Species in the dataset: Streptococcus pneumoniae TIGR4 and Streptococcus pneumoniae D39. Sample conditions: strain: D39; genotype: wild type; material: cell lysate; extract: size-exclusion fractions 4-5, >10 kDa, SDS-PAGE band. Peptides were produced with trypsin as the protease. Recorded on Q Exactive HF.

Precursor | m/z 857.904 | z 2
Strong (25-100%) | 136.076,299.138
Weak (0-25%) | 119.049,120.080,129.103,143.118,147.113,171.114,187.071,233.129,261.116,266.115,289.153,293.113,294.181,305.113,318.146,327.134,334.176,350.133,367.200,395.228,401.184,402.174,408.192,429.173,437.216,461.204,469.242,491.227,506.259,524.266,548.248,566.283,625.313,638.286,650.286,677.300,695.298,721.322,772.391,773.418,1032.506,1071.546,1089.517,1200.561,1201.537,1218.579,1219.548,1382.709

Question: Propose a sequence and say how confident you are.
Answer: GIYYEGPYFTETFK
Conf.: almost certain

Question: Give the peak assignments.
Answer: 147.11 (y1 +K) | 294.18 (y2 +F) | 395.23 (y3 +T) | 524.27 (y4 +E) | 625.31 (y5 +T) | 772.39 (y6 +F) | 1032.51 (y8 +PY) | 1089.52 (y9 +G) | 1218.58 (y10 +E) | 171.11 (b2 +GI) | 334.18 (b3 +Y) | 129.10 (y1-H2O) | 506.26 (y4-H2O) | 1200.56 (y10-H2O) | 1201.54 (y10-NH3) | 143.12 (a2) | 187.07 (internal-EG) | 293.11 (internal-YE) | 299.14 (internal-YY-CO) | 318.15 (internal-GPY) | 327.13 (internal-YY) | 350.13 (internal-YEG) | 408.19 (internal-PYF) | 638.29 (internal-PYFTE) | 120.08 (imm(F)) | 136.08 (imm(Y))

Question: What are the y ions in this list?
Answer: y1, y2, y3, y4, y5, y6, y8, y9 and y10.

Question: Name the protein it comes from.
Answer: N-acetylglucosamine-6-phosphate deacetylase (nagA, A0A0H2ZNU1, Streptococcus pneumoniae), residues 124 to 137.

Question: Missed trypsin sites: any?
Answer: There are none.